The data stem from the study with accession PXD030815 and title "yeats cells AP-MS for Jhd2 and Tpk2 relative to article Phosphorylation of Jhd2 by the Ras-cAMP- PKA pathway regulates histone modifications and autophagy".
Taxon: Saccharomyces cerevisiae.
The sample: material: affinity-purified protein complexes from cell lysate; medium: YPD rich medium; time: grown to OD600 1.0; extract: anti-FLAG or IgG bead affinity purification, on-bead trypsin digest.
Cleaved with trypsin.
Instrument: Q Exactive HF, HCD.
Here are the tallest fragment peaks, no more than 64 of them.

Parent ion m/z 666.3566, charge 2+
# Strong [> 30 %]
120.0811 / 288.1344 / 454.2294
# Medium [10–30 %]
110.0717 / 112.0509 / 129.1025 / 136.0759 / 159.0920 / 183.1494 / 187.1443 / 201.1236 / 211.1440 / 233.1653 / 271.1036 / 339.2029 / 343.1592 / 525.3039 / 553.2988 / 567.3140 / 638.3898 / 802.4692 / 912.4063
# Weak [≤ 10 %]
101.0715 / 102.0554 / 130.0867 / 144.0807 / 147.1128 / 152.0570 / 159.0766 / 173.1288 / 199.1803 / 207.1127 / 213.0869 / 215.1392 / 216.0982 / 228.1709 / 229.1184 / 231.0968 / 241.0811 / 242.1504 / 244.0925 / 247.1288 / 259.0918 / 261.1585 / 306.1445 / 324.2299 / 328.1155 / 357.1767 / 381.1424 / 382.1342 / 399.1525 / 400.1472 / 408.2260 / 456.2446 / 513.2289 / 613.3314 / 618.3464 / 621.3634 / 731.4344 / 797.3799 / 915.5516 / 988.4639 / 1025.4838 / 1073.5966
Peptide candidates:
* EESALAIADVVSK: 90%
Modifications: none
Monoisotopic mass: 1330.6980 Da
Precursor error: +0.5 ppm
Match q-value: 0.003
Source protein: eIF-2-alpha kinase activator GCN1 (GCN1, P33892)
Residues: 2228-2240
Stretches of unproven order: S3-A4, A8-S12
Fragment ions: 102.0554 (a1); 129.1025 (y1-H2O); 130.0867 (y1-NH3); 147.1128 (y1); 231.0968 (a2); 241.0811 (b2-H2O); 259.0918 (b2); 328.1155 (b3-H2O); 399.1525 (b4-H2O); 618.3464 (y6); 731.4344 (y7); 802.4692 (y8); 915.5516 (y9)